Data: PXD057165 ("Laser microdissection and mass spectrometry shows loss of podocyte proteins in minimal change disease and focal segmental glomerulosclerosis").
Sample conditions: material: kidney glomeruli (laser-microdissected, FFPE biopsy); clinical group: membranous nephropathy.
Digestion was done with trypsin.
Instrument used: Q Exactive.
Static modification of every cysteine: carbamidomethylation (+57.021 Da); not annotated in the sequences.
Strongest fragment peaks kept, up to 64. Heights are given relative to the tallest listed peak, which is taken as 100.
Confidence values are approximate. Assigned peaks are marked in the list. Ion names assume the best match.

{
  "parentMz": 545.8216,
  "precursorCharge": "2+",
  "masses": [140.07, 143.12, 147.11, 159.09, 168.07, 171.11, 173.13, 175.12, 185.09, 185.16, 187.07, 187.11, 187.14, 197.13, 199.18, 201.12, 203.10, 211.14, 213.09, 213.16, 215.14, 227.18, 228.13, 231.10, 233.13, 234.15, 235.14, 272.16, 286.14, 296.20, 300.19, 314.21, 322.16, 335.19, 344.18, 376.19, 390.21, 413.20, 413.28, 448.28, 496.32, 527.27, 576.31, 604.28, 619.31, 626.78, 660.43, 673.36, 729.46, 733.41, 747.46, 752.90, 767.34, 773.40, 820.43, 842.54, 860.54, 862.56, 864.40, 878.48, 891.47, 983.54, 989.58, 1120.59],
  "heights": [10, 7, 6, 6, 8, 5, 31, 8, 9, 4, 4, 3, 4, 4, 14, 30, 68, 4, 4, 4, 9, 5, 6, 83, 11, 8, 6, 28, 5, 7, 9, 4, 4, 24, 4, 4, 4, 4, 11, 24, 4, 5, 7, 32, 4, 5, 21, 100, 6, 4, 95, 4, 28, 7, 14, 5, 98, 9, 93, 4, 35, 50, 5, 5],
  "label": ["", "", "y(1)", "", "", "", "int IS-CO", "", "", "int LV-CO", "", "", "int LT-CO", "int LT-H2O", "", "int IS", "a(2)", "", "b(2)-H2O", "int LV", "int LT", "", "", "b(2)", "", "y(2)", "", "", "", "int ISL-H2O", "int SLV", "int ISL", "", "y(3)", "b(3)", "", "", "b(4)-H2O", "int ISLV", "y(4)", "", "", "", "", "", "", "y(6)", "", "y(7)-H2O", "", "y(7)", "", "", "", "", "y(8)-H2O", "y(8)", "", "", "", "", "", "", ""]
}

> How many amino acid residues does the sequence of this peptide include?
The peptide has 10 residues.

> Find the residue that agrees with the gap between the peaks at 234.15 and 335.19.
That is a gap of 101.04, so it matches threonine (T) (residue mass 101.05).

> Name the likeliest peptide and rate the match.
TEISLVLTSK [0.99]

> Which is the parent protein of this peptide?
Ras GTPase-activating-like protein IQGAP2 (IQGAP2, Q13576), residues 1276 to 1285.

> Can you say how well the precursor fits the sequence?
Expected m/z 545.8213; deviation +0.5 ppm.